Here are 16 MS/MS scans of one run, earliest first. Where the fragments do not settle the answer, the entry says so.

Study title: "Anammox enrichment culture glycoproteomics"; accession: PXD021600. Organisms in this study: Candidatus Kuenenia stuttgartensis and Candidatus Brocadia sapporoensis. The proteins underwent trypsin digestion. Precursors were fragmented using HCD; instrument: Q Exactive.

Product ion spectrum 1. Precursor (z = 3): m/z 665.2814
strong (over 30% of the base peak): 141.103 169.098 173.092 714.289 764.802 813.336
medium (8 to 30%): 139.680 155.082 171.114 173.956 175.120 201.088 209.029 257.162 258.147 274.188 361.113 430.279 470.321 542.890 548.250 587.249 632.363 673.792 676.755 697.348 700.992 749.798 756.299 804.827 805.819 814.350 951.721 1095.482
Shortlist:
* AEPAPTGC[+57.0215]DTC[+57.0215]HGNNHQK, 90%
Interpreted peaks: 697.348 = y6, 1095.482 = y9, 548.250 = y9++, 714.289 = y12++, 764.802 = y13++, 813.336 = y14++, 201.088 = b2, 257.162 = y2-H2O, 258.147 = y2-NH3, 676.755 = y11-H2O++, 756.299 = y13-NH3++, 804.827 = y14-NH3++, 173.092 = a2, 141.103 = int(PA-CO), 169.098 = int(PA)

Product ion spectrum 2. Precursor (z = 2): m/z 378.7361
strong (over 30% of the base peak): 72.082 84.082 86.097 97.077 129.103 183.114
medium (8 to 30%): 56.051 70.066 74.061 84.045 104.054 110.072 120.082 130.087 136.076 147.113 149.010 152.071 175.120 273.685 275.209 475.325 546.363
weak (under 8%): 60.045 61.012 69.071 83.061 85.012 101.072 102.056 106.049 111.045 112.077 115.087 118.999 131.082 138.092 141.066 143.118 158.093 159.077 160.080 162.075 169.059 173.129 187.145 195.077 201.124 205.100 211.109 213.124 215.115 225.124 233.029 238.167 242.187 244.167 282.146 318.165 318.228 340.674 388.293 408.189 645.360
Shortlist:
* [-17.0265]-QVASLKK, 70%
Interpreted peaks: 147.113 = y1, 275.209 = y2, 388.293 = y3, 475.325 = y4, 238.167 = y4++, 546.363 = y5, 273.685 = y5++, 211.109 = b2, 282.146 = b3, 129.103 = y1-H2O, 130.087 = y1-NH3, 84.045 = a1, 183.114 = a2, 60.045 = imm(S), 72.082 = imm(V), 84.082 = imm(K-NH3), 86.097 = imm(L/I), 101.072 = imm(Q)

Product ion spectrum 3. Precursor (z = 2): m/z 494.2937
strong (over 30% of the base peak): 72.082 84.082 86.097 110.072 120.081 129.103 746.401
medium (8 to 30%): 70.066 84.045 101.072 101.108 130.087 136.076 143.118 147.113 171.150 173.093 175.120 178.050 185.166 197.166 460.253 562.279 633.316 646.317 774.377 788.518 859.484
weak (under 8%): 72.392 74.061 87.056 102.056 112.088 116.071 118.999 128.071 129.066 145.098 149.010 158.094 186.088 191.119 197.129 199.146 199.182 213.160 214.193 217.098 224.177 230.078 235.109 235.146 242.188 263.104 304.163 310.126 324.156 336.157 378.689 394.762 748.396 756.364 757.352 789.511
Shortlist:
* KILAGQMAR, 90%
Interpreted peaks: 175.120 = y1, 562.279 = y5, 633.316 = y6, 746.401 = y7, 859.484 = y8, 242.188 = b2, 158.094 = y1-NH3, 224.177 = b2-H2O, 101.108 = a1, 214.193 = a2, 84.045 = imm(Q-NH3), 84.082 = imm(K-NH3), 86.097 = imm(L/I), 101.072 = imm(Q), 112.088 = imm(R-NH3)

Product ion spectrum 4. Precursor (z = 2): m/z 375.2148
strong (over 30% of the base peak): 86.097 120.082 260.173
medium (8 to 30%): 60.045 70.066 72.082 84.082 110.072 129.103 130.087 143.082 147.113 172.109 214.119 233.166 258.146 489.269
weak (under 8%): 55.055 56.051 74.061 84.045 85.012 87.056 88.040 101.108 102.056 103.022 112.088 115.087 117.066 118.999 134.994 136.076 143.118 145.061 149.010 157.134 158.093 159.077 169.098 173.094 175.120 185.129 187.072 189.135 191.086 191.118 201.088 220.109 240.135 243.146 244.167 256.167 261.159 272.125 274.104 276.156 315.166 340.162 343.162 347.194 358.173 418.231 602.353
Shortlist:
* FLAAAEK, 95%
Interpreted peaks: 147.113 = y1, 276.156 = y2, 347.194 = y3, 418.231 = y4, 489.269 = y5, 602.353 = y6, 261.159 = b2, 129.103 = y1-H2O, 130.087 = y1-NH3, 258.146 = y2-H2O, 233.166 = a2, 115.087 = int(AA-CO), 143.082 = int(AA), 157.134 = int(LA-CO), 173.094 = int(AE-CO), 185.129 = int(LA), 201.088 = int(AE), 214.119 = int(AAA), 256.167 = int(LAA), 272.125 = int(AAE), 343.162 = int(AAAE), 84.045 = imm(E-H2O), 84.082 = imm(K-NH3), 86.097 = imm(L/I), 101.108 = imm(K), 102.056 = imm(E), 120.082 = imm(F)

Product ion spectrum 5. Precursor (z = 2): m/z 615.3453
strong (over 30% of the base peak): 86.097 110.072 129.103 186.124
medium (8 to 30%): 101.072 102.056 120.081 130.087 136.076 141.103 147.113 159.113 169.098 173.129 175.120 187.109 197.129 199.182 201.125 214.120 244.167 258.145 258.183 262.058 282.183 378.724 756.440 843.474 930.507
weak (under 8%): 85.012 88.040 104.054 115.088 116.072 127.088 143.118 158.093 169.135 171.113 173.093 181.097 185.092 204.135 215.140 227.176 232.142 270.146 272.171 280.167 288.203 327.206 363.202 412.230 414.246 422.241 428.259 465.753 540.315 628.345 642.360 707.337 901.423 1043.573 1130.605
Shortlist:
* VSLSSPENIRK, 90%
Interpreted peaks: 147.113 = y1, 756.440 = y6, 378.724 = y6++, 843.474 = y7, 422.241 = y7++, 930.507 = y8, 465.753 = y8++, 187.109 = b2, 129.103 = y1-H2O, 130.087 = y1-NH3, 642.360 = y5-NH3, 169.098 = b2-H2O, 282.183 = b3-H2O, 159.113 = a2, 86.097 = imm(L/I), 102.056 = imm(E)

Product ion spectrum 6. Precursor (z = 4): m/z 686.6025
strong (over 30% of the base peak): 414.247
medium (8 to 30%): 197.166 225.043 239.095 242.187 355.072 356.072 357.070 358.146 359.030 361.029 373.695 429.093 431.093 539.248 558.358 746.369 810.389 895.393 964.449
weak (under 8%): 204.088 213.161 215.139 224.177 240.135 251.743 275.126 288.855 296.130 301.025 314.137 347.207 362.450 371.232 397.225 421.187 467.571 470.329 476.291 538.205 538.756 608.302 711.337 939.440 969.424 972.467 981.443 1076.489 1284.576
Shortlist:
* KLKELGITAGSHSAHHHESGHDPAAR, 90%
Interpreted peaks: 414.247 = y4, 810.389 = y8, 939.440 = y9, 1076.489 = y10, 538.756 = y10++, 711.337 = y13++, 895.393 = y17++, 981.443 = y19++, 242.187 = b2, 397.225 = y4-NH3, 224.177 = b2-H2O, 240.135 = int(PAA), 371.232 = int(LKE), 421.187 = int(HDPA)

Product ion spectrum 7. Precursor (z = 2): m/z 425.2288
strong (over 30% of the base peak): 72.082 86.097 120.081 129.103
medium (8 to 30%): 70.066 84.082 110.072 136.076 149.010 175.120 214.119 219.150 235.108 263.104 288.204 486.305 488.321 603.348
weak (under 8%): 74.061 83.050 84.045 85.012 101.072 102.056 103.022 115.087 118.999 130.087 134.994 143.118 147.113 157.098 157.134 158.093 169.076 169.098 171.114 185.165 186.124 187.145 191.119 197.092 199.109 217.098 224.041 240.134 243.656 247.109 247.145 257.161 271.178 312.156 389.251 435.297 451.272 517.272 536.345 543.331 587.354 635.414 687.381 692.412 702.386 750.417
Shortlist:
* FDLADLR, 30%
Interpreted peaks: 175.120 = y1, 288.204 = y2, 587.354 = y5, 702.386 = y6, 263.104 = b2, 158.093 = y1-NH3, 271.178 = y2-NH3, 235.108 = a2, 86.097 = imm(L/I), 120.081 = imm(F)

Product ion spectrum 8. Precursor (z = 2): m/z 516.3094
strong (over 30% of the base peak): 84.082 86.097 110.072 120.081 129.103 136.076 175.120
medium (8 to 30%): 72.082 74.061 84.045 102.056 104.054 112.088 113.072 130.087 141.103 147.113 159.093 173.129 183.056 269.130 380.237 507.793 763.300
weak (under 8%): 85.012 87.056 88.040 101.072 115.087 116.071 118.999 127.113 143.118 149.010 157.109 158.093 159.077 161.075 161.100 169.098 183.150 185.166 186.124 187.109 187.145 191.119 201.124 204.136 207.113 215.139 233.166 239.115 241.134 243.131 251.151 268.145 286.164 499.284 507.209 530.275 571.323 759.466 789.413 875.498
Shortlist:
* RMLEILTR, 30%
Interpreted peaks: 175.120 = y1, 875.498 = y7, 530.275 = b4, 157.109 = y1-H2O, 158.093 = y1-NH3, 507.793 = precursor-NH3++, 74.061 = imm(T), 84.045 = imm(E-H2O), 86.097 = imm(L/I), 102.056 = imm(E), 104.054 = imm(M), 112.088 = imm(R-NH3)

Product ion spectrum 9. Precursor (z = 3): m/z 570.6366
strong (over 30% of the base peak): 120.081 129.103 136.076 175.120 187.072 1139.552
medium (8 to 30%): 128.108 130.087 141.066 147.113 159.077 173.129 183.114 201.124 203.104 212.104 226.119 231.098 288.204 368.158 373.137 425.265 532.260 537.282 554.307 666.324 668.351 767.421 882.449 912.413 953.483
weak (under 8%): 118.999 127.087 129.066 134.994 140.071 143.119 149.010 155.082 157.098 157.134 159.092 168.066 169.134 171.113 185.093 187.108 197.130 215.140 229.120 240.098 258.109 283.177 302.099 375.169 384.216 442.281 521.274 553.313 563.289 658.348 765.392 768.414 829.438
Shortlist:
* VTEIKPNYVEAYQR, 90%
Interpreted peaks: 175.120 = y1, 537.282 = y4, 666.324 = y5, 765.392 = y6, 1139.552 = y9, 201.124 = b2, 183.114 = b2-H2O, 173.129 = a2, 375.169 = int(PNY), 136.076 = imm(Y)

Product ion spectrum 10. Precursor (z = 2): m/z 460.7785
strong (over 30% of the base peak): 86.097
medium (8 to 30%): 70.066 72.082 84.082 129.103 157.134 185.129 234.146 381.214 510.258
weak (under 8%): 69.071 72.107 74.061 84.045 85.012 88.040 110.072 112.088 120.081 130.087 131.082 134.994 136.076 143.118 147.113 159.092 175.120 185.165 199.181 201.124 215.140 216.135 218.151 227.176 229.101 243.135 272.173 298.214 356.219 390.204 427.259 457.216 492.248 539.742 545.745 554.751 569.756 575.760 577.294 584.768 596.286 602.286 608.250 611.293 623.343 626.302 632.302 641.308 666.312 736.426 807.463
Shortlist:
* LAIIEFSK, 99%
Interpreted peaks: 147.113 = y1, 234.146 = y2, 381.214 = y3, 510.258 = y4, 623.343 = y5, 736.426 = y6, 807.463 = y7, 185.129 = b2, 298.214 = b3, 129.103 = y1-H2O, 130.087 = y1-NH3, 216.135 = y2-H2O, 492.248 = y4-H2O, 157.134 = a2, 199.181 = int(II-CO), 215.140 = int(IE-CO), 227.176 = int(II), 243.135 = int(IE), 356.219 = int(IIE), 390.204 = int(IEF), 427.259 = int(AIIE), 84.045 = imm(E-H2O), 84.082 = imm(K-NH3), 86.097 = imm(L/I), 120.081 = imm(F)

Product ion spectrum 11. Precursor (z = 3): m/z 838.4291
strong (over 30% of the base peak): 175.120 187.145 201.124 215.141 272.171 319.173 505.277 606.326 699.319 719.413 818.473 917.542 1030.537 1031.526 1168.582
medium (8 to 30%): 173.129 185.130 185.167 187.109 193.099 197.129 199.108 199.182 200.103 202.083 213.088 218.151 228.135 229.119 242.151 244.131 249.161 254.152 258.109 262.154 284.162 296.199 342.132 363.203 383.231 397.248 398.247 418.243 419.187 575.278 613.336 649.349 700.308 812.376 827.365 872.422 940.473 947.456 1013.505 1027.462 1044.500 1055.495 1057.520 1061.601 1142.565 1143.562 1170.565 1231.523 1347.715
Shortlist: unassigned

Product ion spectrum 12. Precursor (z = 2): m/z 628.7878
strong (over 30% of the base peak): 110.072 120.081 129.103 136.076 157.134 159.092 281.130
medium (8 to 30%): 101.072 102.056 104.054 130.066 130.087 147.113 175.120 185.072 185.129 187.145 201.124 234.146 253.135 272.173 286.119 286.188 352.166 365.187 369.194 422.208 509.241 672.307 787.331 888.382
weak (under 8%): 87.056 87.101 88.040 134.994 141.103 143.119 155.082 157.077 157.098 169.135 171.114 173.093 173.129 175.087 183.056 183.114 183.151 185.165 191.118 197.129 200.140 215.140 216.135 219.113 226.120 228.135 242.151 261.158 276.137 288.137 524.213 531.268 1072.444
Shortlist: no reliable match

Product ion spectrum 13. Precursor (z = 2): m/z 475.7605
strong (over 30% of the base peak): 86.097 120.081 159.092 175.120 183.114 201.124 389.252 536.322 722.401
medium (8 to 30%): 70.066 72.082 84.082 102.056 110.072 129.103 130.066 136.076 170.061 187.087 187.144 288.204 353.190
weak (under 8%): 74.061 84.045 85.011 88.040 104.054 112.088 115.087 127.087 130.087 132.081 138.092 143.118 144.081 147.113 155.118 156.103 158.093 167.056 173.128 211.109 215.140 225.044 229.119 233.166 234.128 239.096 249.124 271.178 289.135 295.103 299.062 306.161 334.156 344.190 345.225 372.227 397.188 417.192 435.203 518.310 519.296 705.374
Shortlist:
* EVWFTIR, 95%
Interpreted peaks: 175.120 = y1, 288.204 = y2, 389.252 = y3, 536.322 = y4, 722.401 = y5, 229.119 = b2, 158.093 = y1-NH3, 271.178 = y2-NH3, 372.227 = y3-NH3, 518.310 = y4-H2O, 519.296 = y4-NH3, 705.374 = y5-NH3, 353.190 = y5-NH3++, 211.109 = b2-H2O, 397.188 = b3-H2O, 102.056 = a1, 201.124 = a2, 187.144 = int(TI-CO), 215.140 = int(TI), 249.124 = int(FT), 306.161 = int(WF-CO), 334.156 = int(WF), 417.192 = int(WFT-H2O), 435.203 = int(WFT), 72.082 = imm(V), 74.061 = imm(T), 84.045 = imm(E-H2O), 86.097 = imm(L/I), 112.088 = imm(R-NH3), 120.081 = imm(F), 159.092 = imm(W)

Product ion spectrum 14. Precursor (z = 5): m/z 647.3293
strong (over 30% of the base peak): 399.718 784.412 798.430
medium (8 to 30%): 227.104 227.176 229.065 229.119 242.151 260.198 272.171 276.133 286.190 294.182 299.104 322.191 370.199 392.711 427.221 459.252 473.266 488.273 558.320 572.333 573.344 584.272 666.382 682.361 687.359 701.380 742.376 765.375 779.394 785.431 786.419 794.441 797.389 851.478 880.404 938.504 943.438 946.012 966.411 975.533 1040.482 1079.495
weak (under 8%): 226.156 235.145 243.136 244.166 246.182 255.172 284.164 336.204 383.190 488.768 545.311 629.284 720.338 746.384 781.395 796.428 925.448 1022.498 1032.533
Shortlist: no confident match

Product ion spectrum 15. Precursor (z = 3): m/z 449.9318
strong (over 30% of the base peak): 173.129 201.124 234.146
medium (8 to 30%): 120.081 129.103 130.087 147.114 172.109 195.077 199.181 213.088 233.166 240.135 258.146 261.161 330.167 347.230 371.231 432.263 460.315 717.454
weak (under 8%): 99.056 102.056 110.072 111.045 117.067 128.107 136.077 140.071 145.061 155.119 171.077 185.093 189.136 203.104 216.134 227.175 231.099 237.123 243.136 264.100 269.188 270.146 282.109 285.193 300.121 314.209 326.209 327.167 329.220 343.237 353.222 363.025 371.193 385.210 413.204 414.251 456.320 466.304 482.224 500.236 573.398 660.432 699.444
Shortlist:
* LETLSSKELLSK, 90%
Interpreted peaks: 147.114 = y1, 234.146 = y2, 347.230 = y3, 460.315 = y4, 717.454 = y6, 243.136 = b2, 129.103 = y1-H2O, 130.087 = y1-NH3, 216.134 = y2-H2O, 329.220 = y3-H2O, 699.444 = y6-H2O, 314.209 = int(LLS), 353.222 = int(KEL-H2O), 371.231 = int(KEL), 102.056 = imm(E)

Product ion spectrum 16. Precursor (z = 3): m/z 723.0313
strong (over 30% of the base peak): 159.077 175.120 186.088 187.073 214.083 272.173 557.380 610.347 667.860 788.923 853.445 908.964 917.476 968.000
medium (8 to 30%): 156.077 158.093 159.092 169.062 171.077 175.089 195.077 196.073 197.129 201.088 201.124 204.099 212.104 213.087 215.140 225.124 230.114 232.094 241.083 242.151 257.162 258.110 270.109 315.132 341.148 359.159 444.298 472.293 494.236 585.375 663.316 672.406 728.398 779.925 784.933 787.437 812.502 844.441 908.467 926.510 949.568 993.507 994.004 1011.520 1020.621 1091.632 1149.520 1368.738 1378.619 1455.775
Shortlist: none found